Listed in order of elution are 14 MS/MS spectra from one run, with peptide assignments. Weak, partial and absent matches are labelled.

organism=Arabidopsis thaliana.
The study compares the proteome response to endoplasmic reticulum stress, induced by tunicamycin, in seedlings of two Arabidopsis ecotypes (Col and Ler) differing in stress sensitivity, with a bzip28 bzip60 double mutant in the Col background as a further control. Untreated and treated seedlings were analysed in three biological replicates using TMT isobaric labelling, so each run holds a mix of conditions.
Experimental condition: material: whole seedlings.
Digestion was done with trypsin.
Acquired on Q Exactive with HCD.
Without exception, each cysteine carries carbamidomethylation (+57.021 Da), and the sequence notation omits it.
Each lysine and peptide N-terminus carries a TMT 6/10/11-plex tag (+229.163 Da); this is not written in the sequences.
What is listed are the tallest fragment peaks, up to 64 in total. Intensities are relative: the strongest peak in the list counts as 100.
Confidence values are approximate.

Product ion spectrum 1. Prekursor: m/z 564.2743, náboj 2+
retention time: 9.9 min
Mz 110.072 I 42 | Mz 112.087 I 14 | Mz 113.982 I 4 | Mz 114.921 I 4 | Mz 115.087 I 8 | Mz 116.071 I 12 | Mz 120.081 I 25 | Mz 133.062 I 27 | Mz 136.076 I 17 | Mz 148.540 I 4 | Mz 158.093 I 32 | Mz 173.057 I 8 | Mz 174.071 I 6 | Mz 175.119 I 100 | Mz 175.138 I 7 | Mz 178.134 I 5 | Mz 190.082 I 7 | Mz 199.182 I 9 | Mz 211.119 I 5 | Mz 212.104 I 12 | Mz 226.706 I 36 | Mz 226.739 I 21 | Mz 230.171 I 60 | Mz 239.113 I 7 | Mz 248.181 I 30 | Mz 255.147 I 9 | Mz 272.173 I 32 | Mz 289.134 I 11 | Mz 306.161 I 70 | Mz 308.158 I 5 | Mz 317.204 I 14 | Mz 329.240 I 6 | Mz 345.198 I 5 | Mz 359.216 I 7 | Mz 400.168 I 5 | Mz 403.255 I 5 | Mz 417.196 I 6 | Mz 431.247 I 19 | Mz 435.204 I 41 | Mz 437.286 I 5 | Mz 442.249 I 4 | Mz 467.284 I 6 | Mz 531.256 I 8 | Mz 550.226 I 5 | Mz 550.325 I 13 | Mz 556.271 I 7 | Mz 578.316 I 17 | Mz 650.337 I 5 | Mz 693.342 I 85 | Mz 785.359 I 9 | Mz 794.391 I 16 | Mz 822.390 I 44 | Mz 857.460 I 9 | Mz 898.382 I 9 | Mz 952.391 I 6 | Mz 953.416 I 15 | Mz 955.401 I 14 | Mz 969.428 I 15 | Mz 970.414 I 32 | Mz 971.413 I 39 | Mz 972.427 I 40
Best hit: SNFDEMR
Conf.: 0.95
Close rivals: none
What each peak is: R-NH3 immonium at 112.087; F immonium at 120.081; y1-NH3 at 158.093; y1 at 175.119; intact tag at 230.171; y2-NH3 at 289.134; y2 at 306.161; b1 at 317.204; a2 at 403.255; y3-H2O at 417.196; b2 at 431.247; y3 at 435.204; y4 at 550.226; a3 at 550.325; b3 at 578.316; b4 at 693.342; a5 at 794.391; b5 at 822.390

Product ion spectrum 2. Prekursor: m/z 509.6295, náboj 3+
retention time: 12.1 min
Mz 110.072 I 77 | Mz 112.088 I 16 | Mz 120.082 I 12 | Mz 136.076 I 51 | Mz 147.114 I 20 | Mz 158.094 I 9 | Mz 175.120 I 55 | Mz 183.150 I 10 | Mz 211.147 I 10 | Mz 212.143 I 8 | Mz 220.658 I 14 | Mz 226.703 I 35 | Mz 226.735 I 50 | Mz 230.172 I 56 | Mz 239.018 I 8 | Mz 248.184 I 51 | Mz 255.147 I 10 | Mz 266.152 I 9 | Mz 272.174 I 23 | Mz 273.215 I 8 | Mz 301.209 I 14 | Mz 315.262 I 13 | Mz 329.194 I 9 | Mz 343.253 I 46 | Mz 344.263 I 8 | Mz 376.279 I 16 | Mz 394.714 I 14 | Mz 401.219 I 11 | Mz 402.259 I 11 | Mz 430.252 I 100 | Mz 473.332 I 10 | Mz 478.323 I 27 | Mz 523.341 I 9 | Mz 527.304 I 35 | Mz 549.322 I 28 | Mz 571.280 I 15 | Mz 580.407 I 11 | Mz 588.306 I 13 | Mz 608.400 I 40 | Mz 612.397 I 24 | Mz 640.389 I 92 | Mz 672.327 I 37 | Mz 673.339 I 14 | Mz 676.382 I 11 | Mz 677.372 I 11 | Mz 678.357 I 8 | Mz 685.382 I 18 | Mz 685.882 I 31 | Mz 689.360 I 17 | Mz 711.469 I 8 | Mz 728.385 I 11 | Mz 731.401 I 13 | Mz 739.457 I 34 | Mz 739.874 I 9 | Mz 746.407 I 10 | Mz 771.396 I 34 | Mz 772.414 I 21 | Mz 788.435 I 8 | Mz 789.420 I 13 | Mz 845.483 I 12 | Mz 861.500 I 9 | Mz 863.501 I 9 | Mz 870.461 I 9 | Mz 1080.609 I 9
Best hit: AEPLVVTCRPR
Conf.: 0.90
Close rivals: none
What each peak is: R-NH3 immonium at 112.088; y1-NH3 at 158.094; y1 at 175.120; int(PL-CO) at 183.150; int(PL) at 211.147; intact tag at 230.172; y2-NH3 at 255.147; y2 at 272.174; a1 at 273.215; b1 at 301.209; y6 2+ at 394.714; a2 at 402.259; b2 at 430.252; b3 at 527.304; y9 2+ at 549.322; y4-NH3 at 571.280; y4 at 588.306; a4 at 612.397; b4 at 640.389; y5-NH3 at 672.327; y5-NH3 isotope at 673.339; y5 at 689.360; a5 at 711.469; b5 at 739.457; y6-NH3 at 771.396; y7-NH3 at 870.461; y9-NH3 at 1080.609

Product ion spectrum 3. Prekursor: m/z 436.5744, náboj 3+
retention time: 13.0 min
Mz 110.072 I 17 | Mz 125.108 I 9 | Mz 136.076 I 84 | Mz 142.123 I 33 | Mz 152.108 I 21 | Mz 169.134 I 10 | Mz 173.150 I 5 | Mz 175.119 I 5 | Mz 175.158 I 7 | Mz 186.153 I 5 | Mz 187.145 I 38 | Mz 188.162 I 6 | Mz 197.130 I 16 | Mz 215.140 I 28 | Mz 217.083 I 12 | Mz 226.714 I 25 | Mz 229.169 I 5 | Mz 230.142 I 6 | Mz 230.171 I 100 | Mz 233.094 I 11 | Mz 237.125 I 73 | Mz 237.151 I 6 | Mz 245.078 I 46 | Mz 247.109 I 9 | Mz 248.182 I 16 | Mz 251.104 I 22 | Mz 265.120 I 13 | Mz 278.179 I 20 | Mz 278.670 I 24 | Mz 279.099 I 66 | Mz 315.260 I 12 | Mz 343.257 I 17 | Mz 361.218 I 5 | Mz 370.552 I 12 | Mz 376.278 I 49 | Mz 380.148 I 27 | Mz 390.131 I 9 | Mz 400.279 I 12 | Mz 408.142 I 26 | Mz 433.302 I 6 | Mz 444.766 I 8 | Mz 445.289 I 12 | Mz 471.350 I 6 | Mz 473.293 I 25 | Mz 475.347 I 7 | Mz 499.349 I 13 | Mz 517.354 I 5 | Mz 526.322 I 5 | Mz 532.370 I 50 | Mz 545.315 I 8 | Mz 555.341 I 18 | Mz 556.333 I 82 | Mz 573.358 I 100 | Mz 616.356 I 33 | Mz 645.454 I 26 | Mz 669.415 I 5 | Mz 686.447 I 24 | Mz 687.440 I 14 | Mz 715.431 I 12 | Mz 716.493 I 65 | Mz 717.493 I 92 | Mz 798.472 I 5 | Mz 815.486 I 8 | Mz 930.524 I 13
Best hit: none found

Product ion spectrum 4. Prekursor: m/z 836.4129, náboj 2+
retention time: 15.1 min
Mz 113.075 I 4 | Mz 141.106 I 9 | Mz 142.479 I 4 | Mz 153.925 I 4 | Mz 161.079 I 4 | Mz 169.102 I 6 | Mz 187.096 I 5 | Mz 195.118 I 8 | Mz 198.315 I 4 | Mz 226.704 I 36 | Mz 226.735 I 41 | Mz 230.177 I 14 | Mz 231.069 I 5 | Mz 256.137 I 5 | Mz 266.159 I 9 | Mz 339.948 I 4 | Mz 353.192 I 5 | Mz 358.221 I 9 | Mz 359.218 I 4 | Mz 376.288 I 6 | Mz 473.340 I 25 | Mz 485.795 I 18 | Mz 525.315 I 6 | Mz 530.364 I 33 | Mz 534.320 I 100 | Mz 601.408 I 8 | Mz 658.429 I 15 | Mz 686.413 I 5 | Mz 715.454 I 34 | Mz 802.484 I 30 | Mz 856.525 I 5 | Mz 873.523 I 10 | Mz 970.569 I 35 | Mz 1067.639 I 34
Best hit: unidentified

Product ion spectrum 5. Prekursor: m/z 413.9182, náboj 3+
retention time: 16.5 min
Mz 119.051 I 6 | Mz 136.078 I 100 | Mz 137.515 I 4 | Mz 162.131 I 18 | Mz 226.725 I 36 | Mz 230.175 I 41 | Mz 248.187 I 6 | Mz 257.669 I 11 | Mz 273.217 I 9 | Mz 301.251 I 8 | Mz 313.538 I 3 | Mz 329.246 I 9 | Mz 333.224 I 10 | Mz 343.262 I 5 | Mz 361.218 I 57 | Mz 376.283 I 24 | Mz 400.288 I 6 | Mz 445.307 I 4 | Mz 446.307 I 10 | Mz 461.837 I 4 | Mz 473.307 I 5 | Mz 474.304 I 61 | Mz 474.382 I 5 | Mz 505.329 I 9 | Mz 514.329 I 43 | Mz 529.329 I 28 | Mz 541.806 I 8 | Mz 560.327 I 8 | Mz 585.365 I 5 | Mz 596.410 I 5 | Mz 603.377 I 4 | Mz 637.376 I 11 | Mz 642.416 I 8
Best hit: unidentified

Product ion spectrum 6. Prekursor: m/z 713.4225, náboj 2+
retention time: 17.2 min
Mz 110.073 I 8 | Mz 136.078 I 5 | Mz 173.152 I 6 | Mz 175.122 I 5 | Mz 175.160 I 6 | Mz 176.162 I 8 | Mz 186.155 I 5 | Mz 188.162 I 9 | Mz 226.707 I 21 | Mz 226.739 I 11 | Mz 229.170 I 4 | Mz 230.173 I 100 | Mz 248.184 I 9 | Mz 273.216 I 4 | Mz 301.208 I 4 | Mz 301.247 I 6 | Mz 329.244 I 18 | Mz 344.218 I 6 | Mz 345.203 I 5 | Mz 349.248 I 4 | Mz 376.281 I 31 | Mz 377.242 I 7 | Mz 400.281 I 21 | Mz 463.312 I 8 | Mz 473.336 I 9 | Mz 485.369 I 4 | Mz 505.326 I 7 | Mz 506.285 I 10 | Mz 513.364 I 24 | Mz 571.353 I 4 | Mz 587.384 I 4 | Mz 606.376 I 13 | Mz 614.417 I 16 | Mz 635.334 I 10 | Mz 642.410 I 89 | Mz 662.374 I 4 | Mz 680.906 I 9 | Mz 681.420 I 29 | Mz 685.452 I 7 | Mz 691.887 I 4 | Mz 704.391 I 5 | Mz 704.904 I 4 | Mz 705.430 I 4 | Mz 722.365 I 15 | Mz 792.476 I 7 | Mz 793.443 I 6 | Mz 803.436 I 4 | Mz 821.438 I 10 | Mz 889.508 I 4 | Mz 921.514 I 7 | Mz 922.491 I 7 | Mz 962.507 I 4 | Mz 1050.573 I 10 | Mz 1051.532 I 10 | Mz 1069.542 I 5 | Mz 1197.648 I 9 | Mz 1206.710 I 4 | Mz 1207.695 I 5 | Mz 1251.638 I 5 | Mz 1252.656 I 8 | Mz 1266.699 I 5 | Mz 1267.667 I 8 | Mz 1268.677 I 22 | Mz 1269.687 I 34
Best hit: unassigned

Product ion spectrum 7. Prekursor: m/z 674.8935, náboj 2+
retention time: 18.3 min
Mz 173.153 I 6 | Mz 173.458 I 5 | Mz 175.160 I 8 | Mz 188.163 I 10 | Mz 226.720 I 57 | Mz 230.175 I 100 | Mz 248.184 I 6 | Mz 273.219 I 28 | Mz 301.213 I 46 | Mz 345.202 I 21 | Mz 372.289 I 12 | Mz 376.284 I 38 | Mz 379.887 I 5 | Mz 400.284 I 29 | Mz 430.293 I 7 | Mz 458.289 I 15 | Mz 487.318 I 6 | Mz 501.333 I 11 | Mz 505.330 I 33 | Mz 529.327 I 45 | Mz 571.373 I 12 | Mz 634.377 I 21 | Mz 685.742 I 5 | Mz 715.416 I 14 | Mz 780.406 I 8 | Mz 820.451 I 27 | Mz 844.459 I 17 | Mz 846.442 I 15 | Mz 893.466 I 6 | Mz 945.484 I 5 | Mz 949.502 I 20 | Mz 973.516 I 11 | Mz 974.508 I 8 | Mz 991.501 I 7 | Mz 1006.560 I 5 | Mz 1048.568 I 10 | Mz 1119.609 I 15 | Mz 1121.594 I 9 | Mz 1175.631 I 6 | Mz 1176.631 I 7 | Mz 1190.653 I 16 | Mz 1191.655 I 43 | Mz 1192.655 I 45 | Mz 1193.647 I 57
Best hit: AVEWEEK
Conf.: 0.95
Close rivals: none
What each peak is: intact tag at 230.175; a1 at 273.219; b1 at 301.213; a2 at 372.289; y1 at 376.284; b2 at 400.284; y2-H2O at 487.318; a3 at 501.333; y2 at 505.330; b3 at 529.327; y3 at 634.377; b4 at 715.416; y4 at 820.451; b5 at 844.459; y5 at 949.502; b6 at 973.516; b6 isotope at 974.508; y6 at 1048.568

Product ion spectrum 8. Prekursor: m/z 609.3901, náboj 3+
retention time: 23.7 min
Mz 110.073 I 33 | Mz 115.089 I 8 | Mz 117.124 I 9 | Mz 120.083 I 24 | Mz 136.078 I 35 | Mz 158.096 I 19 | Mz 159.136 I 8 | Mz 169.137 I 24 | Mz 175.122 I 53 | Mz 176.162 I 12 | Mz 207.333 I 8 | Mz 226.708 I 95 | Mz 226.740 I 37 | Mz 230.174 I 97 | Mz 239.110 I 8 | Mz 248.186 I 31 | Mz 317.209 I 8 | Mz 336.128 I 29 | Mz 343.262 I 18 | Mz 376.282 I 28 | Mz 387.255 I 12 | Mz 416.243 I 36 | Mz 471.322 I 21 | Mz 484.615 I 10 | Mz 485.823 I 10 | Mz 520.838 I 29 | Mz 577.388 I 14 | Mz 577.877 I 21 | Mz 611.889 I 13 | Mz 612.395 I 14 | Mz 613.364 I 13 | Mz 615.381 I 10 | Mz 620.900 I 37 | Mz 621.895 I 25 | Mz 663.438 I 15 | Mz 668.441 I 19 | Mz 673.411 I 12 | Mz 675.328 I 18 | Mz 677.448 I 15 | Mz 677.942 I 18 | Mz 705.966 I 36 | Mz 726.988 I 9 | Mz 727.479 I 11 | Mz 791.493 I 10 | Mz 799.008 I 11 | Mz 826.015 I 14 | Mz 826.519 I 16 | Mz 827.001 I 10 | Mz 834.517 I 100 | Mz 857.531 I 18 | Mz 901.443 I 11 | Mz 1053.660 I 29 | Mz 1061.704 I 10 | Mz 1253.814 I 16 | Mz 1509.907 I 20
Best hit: unassigned

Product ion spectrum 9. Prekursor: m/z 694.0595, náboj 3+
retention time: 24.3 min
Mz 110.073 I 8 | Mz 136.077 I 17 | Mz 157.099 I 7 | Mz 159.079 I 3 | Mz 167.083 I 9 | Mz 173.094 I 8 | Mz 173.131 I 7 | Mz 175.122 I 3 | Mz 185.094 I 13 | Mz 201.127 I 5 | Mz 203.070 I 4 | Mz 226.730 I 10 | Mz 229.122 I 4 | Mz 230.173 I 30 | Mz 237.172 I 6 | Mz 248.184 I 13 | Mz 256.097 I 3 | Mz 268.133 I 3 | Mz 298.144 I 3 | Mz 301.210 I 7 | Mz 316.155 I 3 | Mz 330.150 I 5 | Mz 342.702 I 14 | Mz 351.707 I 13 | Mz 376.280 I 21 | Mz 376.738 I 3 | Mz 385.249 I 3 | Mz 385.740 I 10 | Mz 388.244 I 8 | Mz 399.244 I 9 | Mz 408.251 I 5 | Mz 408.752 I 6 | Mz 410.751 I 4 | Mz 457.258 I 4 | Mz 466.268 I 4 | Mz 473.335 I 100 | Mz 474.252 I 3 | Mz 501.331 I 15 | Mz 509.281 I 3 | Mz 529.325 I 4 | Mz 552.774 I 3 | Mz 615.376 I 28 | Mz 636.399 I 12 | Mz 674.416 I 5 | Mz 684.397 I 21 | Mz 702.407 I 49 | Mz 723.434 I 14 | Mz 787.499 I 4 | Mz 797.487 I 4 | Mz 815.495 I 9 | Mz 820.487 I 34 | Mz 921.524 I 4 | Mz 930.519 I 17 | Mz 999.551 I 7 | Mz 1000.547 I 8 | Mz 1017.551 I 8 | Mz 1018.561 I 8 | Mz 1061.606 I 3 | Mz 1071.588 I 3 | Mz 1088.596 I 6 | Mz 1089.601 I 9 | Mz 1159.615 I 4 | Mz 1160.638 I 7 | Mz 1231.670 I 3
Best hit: unknown

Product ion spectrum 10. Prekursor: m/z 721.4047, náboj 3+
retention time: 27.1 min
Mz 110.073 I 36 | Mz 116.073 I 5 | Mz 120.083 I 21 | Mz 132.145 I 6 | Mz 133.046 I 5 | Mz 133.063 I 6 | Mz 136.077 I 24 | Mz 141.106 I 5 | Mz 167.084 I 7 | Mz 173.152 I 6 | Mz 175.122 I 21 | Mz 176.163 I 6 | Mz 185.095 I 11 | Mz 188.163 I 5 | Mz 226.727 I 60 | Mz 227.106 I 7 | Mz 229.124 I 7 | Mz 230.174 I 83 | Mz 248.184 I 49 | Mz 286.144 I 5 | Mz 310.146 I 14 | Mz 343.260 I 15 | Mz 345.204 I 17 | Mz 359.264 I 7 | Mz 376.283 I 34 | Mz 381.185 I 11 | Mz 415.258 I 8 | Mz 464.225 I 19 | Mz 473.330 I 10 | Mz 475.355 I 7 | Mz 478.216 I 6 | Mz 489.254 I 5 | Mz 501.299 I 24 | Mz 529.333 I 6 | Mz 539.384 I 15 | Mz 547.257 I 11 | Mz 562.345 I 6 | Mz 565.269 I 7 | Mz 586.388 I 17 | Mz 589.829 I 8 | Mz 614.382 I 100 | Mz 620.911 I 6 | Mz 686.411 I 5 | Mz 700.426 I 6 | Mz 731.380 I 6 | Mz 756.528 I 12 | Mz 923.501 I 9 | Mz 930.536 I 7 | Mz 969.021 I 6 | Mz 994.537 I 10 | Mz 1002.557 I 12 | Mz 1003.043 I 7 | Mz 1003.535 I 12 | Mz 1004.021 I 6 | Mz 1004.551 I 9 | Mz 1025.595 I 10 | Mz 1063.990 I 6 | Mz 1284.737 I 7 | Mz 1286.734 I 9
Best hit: no peptide assigned

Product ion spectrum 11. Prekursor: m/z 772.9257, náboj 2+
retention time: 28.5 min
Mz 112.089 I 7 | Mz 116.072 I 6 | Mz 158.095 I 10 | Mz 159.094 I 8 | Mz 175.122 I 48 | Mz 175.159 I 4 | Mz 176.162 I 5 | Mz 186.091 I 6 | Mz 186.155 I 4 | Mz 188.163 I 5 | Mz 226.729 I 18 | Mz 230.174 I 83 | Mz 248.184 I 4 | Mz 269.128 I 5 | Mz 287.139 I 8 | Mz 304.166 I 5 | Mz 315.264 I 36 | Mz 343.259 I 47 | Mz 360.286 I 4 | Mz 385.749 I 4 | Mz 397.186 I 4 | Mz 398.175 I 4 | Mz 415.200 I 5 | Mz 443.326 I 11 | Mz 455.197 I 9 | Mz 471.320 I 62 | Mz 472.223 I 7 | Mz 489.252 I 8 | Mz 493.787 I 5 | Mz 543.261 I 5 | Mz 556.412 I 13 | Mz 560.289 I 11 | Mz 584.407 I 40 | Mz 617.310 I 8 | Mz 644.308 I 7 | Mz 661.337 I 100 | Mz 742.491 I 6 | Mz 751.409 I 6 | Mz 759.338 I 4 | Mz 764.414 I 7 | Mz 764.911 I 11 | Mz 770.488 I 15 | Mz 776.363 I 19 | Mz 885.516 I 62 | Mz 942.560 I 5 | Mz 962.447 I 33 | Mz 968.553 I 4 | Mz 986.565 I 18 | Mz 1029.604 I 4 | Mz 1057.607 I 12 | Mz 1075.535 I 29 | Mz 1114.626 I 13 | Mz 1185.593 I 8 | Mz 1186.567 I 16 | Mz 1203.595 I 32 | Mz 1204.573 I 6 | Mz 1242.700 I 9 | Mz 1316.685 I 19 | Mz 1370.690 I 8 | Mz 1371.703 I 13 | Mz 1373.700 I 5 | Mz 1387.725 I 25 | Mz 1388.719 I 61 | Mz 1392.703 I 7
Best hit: none found

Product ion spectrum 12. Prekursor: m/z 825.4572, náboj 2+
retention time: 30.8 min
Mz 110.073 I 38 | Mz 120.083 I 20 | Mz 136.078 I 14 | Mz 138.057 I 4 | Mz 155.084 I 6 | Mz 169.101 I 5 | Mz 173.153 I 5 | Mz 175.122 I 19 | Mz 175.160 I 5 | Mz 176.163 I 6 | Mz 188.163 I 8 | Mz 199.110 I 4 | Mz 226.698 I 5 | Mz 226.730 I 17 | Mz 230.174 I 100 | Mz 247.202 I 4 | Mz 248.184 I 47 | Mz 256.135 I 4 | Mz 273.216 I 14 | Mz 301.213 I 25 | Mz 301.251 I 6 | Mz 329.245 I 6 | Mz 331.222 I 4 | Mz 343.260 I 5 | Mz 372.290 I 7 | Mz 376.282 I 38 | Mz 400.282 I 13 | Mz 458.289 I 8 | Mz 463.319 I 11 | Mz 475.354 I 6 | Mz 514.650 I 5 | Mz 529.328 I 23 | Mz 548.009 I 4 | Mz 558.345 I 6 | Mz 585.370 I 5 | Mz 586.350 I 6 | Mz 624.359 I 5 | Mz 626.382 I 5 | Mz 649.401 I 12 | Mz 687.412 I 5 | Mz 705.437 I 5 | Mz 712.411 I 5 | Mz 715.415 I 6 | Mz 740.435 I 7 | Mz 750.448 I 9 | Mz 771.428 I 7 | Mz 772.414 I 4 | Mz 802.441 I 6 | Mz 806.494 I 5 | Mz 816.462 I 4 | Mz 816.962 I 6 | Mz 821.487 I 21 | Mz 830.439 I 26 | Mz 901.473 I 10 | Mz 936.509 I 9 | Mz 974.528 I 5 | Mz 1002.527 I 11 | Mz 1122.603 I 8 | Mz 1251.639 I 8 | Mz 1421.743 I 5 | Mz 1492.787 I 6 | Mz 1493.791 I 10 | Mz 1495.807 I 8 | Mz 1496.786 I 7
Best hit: not identified

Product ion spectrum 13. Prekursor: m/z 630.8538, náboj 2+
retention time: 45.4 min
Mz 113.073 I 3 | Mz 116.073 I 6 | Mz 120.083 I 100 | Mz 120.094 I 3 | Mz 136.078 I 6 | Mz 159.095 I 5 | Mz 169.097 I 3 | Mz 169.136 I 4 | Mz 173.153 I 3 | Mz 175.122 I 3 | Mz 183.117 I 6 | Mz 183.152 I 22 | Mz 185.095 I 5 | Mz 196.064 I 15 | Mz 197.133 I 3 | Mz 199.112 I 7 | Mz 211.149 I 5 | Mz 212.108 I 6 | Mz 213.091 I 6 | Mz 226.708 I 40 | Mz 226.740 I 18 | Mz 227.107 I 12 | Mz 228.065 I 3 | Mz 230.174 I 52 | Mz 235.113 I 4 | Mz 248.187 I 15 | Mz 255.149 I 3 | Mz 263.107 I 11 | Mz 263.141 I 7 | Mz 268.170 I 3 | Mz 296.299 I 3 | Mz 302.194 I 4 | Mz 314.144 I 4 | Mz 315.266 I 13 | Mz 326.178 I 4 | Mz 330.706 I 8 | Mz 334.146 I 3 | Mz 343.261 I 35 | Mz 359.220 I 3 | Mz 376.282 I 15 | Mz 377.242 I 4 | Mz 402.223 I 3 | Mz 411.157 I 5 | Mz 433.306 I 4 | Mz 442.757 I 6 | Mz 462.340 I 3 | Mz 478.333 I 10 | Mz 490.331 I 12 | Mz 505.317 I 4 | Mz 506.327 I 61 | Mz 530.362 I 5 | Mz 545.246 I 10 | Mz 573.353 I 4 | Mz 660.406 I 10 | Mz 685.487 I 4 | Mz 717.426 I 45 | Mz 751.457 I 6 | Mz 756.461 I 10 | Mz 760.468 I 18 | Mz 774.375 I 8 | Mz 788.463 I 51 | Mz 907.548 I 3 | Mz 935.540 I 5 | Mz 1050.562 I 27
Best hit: not identified

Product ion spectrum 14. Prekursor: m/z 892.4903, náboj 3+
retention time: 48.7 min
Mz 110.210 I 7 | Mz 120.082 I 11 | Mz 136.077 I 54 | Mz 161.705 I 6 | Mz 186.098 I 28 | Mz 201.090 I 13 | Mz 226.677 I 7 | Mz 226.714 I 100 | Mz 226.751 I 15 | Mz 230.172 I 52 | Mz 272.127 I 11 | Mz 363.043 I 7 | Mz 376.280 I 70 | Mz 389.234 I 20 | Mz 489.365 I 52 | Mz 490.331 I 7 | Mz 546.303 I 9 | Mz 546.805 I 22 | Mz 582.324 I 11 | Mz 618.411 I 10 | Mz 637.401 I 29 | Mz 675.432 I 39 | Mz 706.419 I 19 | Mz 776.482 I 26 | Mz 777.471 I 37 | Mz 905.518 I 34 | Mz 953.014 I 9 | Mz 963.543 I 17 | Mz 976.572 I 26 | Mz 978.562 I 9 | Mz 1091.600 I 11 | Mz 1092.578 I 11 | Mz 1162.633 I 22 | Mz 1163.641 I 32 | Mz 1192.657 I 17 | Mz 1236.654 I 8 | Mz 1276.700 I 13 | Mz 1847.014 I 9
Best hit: LYASLWEAEHWATRGGLEK
Conf.: 0.90
Close rivals: none
What each peak is: Y immonium at 136.077; intact tag at 230.172; y1 at 376.280; y3 at 618.411; y4 at 675.432; b5 at 777.471; b6 at 963.543; b7 at 1092.578; b8 at 1163.641